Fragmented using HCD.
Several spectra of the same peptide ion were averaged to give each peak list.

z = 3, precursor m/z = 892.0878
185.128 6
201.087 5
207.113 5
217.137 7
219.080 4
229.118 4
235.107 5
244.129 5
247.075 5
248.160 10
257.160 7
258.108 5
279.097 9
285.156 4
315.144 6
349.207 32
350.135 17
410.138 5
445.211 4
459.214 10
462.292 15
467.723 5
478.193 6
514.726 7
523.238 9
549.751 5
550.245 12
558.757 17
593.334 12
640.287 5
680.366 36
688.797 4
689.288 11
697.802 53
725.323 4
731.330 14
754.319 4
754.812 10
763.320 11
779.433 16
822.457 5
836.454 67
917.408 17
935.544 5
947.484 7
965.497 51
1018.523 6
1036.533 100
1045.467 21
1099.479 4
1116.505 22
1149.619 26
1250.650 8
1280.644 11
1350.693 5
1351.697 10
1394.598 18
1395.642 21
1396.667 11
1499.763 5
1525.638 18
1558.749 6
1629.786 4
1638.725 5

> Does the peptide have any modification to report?
Yep: deamidation on N2.

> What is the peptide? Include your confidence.
KN(deam)SQTGNWQAYDMIAEGVSMITTK
Probability: 0.85
Not ruled out: KNSQTGN(deam)WQAYDMIAEGVSMITTK (confidence 0.10)

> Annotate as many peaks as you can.
* 185.128 = int(IA)
* 201.087 = int(AE)
* 207.113 = int(AY-CO)
* 219.080 = int(SM)
* 235.107 = int(AY)
* 244.129 = b2
* 247.075 = int(DM)
* 248.160 = y2
* 258.108 = int(AEG)
* 279.097 = int(YD)
* 315.144 = int(WQ)
* 349.207 = y3
* 350.135 = int(AYD)
* 410.138 = int(YDM)
* 445.211 = int(MIAE)
* 462.292 = y4
* 478.193 = int(QAYD)
* 514.726 = b9-NH3^2
* 523.238 = b9^2
* 549.751 = b10-H2O^2
* 550.245 = b10-NH3^2
* 558.757 = b10^2
* 593.334 = y5
* 640.287 = b11^2
* 680.366 = y6
* 688.797 = b12-H2O^2
* 689.288 = b12-NH3^2
* 697.802 = b12^2
* 731.330 = b7
* 754.319 = b13-H2O^2
* 754.812 = b13-NH3^2
* 763.320 = b13^2
* 779.433 = y7
* 836.454 = y8
* 917.408 = b8
* 947.484 = y9-H2O
* 965.497 = y9
* 1018.523 = y10-H2O
* 1036.533 = y10
* 1045.467 = b9
* 1099.479 = b10-NH3
* 1116.505 = b10
* 1149.619 = y11
* 1394.598 = b12
* 1525.638 = b13
* 1558.749 = y14
* 1629.786 = y15
* 1638.725 = b14

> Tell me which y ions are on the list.
y2, y3, y4, y5, y6, y7, y8, y9, y10, y11, y14 and y15.

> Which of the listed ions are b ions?
b2, b7, b8, b9, b10, b11, b12, b13 and b14.